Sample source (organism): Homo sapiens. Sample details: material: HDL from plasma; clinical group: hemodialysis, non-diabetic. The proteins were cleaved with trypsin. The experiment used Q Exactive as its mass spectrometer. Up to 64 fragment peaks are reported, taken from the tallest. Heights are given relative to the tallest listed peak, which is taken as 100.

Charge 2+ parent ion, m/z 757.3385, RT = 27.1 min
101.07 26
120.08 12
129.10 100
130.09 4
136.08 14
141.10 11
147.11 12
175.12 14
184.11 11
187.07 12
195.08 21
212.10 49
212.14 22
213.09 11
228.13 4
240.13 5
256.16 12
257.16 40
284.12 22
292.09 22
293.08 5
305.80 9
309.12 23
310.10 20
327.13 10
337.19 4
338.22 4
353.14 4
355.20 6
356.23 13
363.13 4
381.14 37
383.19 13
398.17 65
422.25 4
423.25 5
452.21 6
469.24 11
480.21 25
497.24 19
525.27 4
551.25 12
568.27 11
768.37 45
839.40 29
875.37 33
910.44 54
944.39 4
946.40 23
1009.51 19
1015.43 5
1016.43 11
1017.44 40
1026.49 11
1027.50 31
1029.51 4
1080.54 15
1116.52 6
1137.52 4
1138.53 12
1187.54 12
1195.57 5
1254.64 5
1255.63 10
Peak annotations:
175.12 y1
875.37 y6
946.40 y7
1017.44 y8
1116.52 y9
1187.54 y10
212.10 b2
327.13 b3
398.17 b4
497.24 b5
568.27 b6
195.08 b2-NH3
309.12 b3-H2O
310.10 b3-NH3
381.14 b4-NH3
480.21 b5-NH3
551.25 b6-NH3
184.11 a2
469.24 a5
284.12 PDA internal
355.20 VAAP(+15.99) internal
383.19 PDAV internal
525.27 PDAVAA internal
136.08 immonium Y
Ranking: {"NPDAVAAP(+15.99)YC(+57.02)YTR": "70%"}
Precursor neutral mass: 1512.662 Da